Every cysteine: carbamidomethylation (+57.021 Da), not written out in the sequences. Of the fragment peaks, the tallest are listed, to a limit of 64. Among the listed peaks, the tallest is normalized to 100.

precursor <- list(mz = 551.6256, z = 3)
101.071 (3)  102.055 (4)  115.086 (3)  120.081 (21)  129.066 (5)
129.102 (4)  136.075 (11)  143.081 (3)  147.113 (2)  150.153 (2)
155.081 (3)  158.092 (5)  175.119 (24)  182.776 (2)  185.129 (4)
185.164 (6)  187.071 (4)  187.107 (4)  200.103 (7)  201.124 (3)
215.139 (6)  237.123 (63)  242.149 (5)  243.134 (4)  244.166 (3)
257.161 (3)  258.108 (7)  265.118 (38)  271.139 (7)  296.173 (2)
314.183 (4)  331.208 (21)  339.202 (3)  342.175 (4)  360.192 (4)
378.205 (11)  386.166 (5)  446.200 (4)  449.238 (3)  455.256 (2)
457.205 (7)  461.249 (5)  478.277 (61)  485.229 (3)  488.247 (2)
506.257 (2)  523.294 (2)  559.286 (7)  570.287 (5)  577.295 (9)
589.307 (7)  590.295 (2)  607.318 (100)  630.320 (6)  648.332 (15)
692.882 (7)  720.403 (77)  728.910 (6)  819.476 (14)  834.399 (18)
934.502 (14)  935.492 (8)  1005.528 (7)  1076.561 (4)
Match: TYLAGAAADVIEFGVR [near certain, 99%]
Modifications: none
Chemical formula: C75H117N19O23
Intensity explained: 88%
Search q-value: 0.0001
Protein: Vitellogenin 7 precursor (vtg7, A3KMS4)
Order not shown by the fragments: T1-Y2, G14-V15
Peak assignments:
internal AG-CO 101.071
Imm-E 102.055
internal AA-CO 115.086
Imm-F 120.081
internal AG 129.066
Imm-Y 136.075
internal AA 143.081
y_1-NH3+ 158.092
y_1+ 175.119
internal LA 185.129
internal AD 187.071
internal AGA 200.103
internal IE-CO 215.139
a_2+ 237.123
internal LAG 242.149
internal IE 243.134
y_2-NH3+ 257.161
internal AAD 258.108
b_2+ 265.118
internal AGAA 271.139
y_3-NH3+ 314.183
y_3+ 331.208
b_3-H2O+ 360.192
b_3+ 378.205
b_4+ 449.238
y_4-NH3+ 461.249
y_4+ 478.277
b_5-H2O+ 488.247
b_5+ 506.257
b_6-H2O+ 559.286
b_6+ 577.295
y_5-H2O+ 589.307
y_5-NH3+ 590.295
y_5+ 607.318
b_7-H2O+ 630.320
b_7+ 648.332
y_6+ 720.403
y_7+ 819.476
b_9+ 834.399
y_8+ 934.502
y_9+ 1005.528
y_10+ 1076.561

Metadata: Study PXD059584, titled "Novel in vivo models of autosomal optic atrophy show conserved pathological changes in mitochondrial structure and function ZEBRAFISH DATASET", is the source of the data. The sample was sourced from Danio rerio. Sample details: material: larval heads. Protease used: trypsin. Mass spectrometer used: Q Exactive. The peak lists were processed by MaxQuant, which moves fragments of known charge to their 1+ m/z.